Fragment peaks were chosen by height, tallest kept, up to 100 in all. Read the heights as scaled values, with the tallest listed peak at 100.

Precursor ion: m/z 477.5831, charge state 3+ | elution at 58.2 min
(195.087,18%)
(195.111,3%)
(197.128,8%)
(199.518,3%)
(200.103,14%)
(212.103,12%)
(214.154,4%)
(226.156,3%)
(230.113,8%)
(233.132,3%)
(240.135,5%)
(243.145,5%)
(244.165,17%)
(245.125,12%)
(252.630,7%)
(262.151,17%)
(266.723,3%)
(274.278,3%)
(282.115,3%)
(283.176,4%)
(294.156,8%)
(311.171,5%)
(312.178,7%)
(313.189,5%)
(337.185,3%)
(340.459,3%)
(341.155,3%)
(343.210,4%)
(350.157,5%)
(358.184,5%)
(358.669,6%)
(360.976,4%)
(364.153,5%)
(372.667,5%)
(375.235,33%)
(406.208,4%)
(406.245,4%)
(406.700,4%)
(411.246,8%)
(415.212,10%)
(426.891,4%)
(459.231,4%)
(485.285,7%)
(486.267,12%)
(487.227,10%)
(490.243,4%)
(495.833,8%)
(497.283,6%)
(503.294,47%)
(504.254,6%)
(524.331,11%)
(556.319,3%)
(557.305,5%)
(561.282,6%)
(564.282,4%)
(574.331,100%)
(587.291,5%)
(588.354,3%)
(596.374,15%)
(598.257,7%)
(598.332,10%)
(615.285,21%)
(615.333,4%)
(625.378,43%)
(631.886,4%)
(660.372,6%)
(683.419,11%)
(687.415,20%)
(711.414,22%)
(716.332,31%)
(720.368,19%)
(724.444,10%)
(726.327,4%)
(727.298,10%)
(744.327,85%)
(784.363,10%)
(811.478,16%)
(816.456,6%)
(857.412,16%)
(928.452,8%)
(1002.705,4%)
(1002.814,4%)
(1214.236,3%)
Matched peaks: 262.151 = y2; 375.235 = y3; 503.294 = y4; 574.331 = y5; 687.415 = y6; 816.456 = y7; 615.333 = y10²⁺; 358.184 = b3; 487.227 = b4; 615.285 = b5; 744.327 = b6; 372.667 = b6²⁺; 857.412 = b7; 928.452 = b8; 245.125 = y2-NH3; 485.285 = y4-H2O; 486.267 = y4-NH3; 243.145 = y4-H2O²⁺; 556.319 = y5-H2O; 557.305 = y5-NH3; 341.155 = b3-NH3; 598.257 = b5-NH3; 727.298 = b6-NH3; 364.153 = b6-NH3²⁺; 459.231 = a4; 587.291 = a5; 716.332 = a6; 200.103 = int. AQ; 313.189 = int. IAQ
Possible identities:
#1 SNREQEIAQISR (confidence 0.99)
PTMs: none | Chemical formula: C57H99N21O22 | Error: +0.1 ppm | Explained intensity: 55% | Backbone bonds with an ion: 9 of 11 | Protein: Replicative DNA helicase (dnaB, Q8KFW5) | Residues: 349-360 | Taxon: Chlorobaculum tepidum | Neutral mass: 1429.727 Da

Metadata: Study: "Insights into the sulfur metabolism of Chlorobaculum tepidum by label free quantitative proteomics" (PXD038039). Sample source (organism): Chlorobaculum tepidum TLS. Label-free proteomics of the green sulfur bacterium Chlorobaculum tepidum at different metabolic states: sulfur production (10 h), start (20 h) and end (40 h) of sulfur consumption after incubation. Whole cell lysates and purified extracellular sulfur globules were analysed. Sample conditions: material: whole cell lysate; time: 40 hours post incubation. Digestion was done with trypsin. Fragment ions were generated by HCD.